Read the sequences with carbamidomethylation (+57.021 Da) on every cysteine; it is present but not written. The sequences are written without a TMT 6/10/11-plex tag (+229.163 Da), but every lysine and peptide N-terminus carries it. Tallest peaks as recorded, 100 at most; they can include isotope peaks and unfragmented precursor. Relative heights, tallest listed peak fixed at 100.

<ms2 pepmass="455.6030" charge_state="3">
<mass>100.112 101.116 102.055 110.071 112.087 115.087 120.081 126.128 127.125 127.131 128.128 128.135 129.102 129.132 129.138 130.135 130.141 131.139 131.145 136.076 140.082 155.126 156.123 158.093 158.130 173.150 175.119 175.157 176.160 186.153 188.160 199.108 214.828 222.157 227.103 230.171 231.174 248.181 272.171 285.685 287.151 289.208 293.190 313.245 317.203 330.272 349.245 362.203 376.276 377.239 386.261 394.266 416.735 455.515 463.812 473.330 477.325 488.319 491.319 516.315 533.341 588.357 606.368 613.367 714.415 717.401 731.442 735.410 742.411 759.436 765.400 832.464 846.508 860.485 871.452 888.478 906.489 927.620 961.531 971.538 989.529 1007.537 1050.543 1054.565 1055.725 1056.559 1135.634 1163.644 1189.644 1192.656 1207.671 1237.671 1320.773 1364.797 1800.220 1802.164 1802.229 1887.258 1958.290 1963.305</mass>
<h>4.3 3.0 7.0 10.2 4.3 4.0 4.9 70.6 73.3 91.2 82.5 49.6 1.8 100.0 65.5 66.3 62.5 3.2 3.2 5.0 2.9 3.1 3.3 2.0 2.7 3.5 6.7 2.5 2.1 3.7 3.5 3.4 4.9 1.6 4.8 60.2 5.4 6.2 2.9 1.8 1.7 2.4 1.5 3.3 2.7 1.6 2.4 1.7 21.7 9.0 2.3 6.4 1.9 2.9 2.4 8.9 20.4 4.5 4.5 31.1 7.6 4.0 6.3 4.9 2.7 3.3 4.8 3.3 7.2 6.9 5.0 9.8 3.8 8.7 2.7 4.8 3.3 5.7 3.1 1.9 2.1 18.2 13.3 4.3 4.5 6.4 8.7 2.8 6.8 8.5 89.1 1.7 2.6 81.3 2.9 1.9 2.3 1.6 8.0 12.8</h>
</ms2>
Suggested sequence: FRPEETK
Certainty: 99%
Mods: only the fixed ones | Molecular formula: C56[13C]8H103N13[15N]2O17 | Error: +0.5 ppm | Bonds covered: 6 of 6 | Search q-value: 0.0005 | Protein's organism: Homo sapiens | Order taken from the database: none
Fragment matches:
mz,ion
376.276,y1 +K
477.325,y2 +T
606.368,y3 +E
735.410,y4 +E
832.464,y5 +P
416.735,y5^2+
377.239,b1 +F
533.341,b2 +R
759.436,b4 +PE
888.478,b5 +E
989.529,b6 +T
588.357,y3-H2O
717.401,y4-H2O
971.538,y6-NH3
516.315,b2-NH3
613.367,b3-NH3
742.411,b4-NH3
871.452,b5-NH3
349.245,a1
731.442,a4
860.485,a5
961.531,a6
1364.797,parent
102.055,imm(E)
112.087,imm(R-NH3)
120.081,imm(F)
230.171,whole tag
126.128,tag reporter
127.125,tag reporter
127.131,tag reporter
128.128,tag reporter
128.135,tag reporter
129.132,tag reporter
129.138,tag reporter
130.135,tag reporter
130.141,tag reporter
131.139,tag reporter
131.145,tag reporter
231.174,whole tag 13C

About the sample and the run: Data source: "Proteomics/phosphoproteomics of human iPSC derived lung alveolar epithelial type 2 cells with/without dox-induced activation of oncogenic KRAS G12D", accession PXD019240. Sample source (organism): Homo sapiens. Proteins were cut into peptides with trypsin. These spectra were measured on Q Exactive HF-X. The peak lists were processed by MaxQuant, which moves fragments of known charge to their 1+ m/z.